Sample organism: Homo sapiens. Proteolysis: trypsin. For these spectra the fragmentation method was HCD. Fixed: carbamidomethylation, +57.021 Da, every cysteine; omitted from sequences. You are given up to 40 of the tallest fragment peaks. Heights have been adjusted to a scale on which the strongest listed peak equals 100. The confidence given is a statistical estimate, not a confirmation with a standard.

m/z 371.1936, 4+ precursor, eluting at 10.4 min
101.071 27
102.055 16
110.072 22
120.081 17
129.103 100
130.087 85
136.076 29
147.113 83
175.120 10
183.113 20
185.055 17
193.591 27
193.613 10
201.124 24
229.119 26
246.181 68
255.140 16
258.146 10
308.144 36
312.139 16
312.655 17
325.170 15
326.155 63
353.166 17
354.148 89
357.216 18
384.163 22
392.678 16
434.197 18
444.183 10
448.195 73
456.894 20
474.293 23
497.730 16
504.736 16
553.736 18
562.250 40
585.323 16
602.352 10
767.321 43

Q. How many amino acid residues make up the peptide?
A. Residue count: 12.

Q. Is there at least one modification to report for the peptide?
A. No, none to report.

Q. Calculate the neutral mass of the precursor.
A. Taking the proton mass 1.00728 off the m/z and then multiplying by 4 gives 1480.745 Da.

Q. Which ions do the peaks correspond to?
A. 101.071: imm. Q; 102.055: imm. E; 110.072: imm. H; 129.103: y1-H2O; 130.087: y1-NH3; 147.113: y1; 201.124: a2; 229.119: b2; 246.181: y2; 357.216: y3-H2O; 444.183: int(DDGR); 456.894: y11+++; 474.293: y4; 504.736: b8++; 585.323: y5-NH3; 602.352: y5

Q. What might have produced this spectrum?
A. LDDGRWHQVEVK
ID confidence: 99%
Other contenders: none in contention

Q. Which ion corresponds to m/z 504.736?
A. Ion: b8++. m/z: 504.736. Corresponds to the first 8 residues (LDDGRWHQ), charge 2+.

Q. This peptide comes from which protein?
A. Sex hormone-binding globulin (SHBG, P04278), residues 124 to 135.